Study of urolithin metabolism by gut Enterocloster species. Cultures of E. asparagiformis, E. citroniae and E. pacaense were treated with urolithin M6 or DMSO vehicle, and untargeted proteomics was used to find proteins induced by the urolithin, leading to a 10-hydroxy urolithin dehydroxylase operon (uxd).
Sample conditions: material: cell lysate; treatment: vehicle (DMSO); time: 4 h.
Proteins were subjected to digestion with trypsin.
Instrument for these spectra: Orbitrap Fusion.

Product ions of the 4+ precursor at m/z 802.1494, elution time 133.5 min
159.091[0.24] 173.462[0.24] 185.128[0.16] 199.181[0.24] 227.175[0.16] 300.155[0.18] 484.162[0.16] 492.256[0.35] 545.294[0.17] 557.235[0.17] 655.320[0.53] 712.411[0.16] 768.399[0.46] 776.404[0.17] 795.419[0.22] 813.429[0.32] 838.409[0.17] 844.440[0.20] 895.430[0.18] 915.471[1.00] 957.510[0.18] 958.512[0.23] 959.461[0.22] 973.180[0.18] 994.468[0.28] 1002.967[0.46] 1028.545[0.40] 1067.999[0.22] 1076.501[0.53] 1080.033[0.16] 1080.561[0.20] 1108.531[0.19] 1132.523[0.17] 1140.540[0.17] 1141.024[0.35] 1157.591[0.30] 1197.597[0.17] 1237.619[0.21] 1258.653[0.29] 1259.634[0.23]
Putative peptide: LADGEITLIQFSEDNNDPTKDLTELANTK
Match probability: 90%
Chemical formula: C137H221N35O53
Theoretical neutral mass: 3204.5674 Da
Intensity explained: 28%
Bonds covered: 8 of 28
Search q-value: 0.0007
Protein: Uncharacterized protein (CLOSTASPAR_02729, C0D0E3)
Protein positions: 48-76
Taxon: [Clostridium] asparagiforme
Observed mass: 3204.568 Da
Order not fixed by the main ion series: L1-A2, G4-L8, E13-L22, T23-K29
Peak labels:
776.404 y7
959.461 y17++
1002.967 y18++
1076.501 y19++
1140.540 y20++
185.128 b2
300.155 b3
813.429 b8
994.468 y18-NH3++
1067.999 y19-NH3++
795.419 b8-H2O